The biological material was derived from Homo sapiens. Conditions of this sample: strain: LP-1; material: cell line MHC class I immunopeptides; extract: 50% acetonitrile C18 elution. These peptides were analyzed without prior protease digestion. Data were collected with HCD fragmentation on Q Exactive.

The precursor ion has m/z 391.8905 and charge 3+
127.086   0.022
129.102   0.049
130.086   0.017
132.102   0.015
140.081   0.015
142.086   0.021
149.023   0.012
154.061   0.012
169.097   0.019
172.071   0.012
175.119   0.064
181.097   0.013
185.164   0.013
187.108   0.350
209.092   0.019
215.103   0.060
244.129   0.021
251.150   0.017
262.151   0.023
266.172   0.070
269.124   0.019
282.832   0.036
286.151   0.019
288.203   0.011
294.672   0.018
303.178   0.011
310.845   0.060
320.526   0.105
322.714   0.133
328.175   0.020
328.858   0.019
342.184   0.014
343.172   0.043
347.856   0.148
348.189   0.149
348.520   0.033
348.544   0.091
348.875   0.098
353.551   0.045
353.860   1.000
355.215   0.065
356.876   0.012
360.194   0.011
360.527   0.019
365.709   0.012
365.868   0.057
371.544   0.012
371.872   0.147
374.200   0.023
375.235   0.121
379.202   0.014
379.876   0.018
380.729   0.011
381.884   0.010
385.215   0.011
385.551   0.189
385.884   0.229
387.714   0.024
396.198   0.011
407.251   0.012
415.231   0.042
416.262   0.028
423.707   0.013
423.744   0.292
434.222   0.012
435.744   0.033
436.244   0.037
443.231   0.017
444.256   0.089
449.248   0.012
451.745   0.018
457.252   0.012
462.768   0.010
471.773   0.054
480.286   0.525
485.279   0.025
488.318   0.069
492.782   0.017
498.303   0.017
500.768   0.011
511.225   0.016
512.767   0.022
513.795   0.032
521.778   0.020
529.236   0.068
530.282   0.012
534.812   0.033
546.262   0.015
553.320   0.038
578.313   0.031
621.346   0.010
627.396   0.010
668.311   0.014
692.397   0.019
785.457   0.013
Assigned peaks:
175.119 y1
187.108 a2
215.103 b2
282.832 y6+++
286.151 y2-NH3
303.178 y2
320.526 y7+++
353.551 y8+++
355.215 y5++
385.884 prec-H2O+++
407.251 internal LHR
415.231 y6-NH3++
416.262 y3
423.744 y6++
436.244 b7++
471.773 y7-NH3++
480.286 y7++
553.320 y4
621.346 b5
692.397 y5-NH3
What it could be:
1) DVLHRHLQR [99%]
PTMs: none
Molecular formula: C50H84N20O13
Monoisotopic mass: 1172.6527 Da
Precursor mass error: -2.6 ppm
Intensity explained: 36%
Cleavages seen: 8 of 8
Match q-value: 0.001
From protein: Centrosome-associated protein 350 (CEP350, Q5VT06)
Protein's organism: Homo sapiens
Neutral mass: 1172.650 Da